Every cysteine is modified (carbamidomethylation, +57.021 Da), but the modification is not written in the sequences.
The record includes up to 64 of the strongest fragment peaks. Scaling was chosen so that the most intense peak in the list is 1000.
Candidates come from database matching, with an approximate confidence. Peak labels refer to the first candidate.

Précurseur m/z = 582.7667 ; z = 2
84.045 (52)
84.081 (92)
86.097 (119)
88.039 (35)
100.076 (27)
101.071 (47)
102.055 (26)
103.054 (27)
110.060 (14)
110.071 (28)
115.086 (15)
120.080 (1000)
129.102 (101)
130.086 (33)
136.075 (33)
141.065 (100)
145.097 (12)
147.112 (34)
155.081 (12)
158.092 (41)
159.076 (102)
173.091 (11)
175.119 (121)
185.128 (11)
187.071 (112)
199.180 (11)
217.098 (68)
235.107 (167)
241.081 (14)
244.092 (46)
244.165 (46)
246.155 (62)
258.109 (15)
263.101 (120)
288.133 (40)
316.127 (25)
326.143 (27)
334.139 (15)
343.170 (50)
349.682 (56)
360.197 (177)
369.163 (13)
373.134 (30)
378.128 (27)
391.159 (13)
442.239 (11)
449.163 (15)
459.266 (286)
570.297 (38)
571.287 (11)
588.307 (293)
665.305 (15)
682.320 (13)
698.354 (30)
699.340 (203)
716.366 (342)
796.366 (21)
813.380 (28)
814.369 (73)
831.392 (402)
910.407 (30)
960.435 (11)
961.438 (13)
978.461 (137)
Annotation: 84.045 is imm E-H2O, 88.039 is imm D, 101.071 is imm Q, 102.055 is imm E, 120.080 is imm F, 158.092 is y1-NH3, 159.076 is a2, 175.119 is y1, 187.071 is b2, 235.107 is internal DF-CO, 244.092 is internal DQ, 246.155 is y2, 258.109 is internal QE, 263.101 is internal DF, 316.127 is b3-H2O, 334.139 is b3, 343.170 is y3-NH3, 349.682 is y6-H2O²⁺, 360.197 is y3, 373.134 is internal DQE, 378.128 is internal DFD, 391.159 is internal FDQ, 442.239 is y4-NH3, 449.163 is b4, 459.266 is y4, 570.297 is y5-H2O, 571.287 is y5-NH3, 588.307 is y5, 698.354 is y6-H2O, 699.340 is y6-NH3, 716.366 is y6, 813.380 is y7-H2O, 814.369 is y7-NH3, 831.392 is y7, 961.438 is y8-NH3, 978.461 is y8
Ranking:
- ADFDQEVNAR	firm, 99%
Modified residues: none; Monoisotopic mass: 1163.5207 Da; Backbone bonds with an ion: 8 of 9; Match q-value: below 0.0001; Order taken from the database: A1-D2

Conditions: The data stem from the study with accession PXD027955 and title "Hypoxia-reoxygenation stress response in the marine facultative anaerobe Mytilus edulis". Source species: Mytilus edulis. Sample conditions: material: digestive gland mitochondria; extract: phosphoprotein enrichment; treatment: normoxic control. Protein cleavage by trypsin. Spectra from Q Exactive.